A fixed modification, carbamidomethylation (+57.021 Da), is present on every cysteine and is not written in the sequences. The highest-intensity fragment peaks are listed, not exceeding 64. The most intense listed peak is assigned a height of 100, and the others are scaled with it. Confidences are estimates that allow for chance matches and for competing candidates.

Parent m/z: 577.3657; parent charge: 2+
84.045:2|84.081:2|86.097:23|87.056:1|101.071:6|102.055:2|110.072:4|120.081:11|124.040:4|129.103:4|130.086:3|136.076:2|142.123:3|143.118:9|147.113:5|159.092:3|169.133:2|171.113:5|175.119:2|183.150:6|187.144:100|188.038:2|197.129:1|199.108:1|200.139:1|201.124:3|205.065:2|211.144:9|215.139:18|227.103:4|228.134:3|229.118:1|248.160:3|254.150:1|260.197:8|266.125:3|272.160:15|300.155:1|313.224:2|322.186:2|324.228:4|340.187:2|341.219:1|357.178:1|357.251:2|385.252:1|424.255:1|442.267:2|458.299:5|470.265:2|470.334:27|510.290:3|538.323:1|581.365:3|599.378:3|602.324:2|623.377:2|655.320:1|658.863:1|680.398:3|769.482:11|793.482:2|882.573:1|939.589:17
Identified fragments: imm E-H2O at 84.045, imm K-NH3 at 84.081, imm L/I at 86.097, imm E at 102.055, y1-H2O at 129.103, y1-NH3 at 130.086, internal IG-CO at 143.118, y1 at 147.113, internal IG at 171.113, internal PI-CO at 183.150, a2 at 187.144, b2-H2O at 197.129, internal EP-CO at 199.108, internal PI at 211.144, b2 at 215.139, internal EP at 227.103, internal GLG at 228.134, b3-H2O at 254.150, y2 at 260.197, b3 at 272.160, internal GLE at 300.155, internal PII at 324.228, internal LEP at 340.187, internal IGLG at 341.219, b5-H2O at 424.255, b5 at 442.267, y4 at 470.334, y5-H2O at 581.365, y5 at 599.378, y7 at 769.482, y8 at 882.573, y9 at 939.589
Candidate sequences:
1) TIGLGLEPIIK (0.99)
Modified residues: none
Precursor mass error: +4.4 ppm
Protein match: T20D4.11-like domain-containing protein (CELE_T13F3.6, O18089)

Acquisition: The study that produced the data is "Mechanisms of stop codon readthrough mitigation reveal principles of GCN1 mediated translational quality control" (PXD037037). Species listed for the study: Caenorhabditis elegans and Homo sapiens. Protease for the digest: trypsin. The instrument was Q Exactive HF, and the fragmentation method was HCD.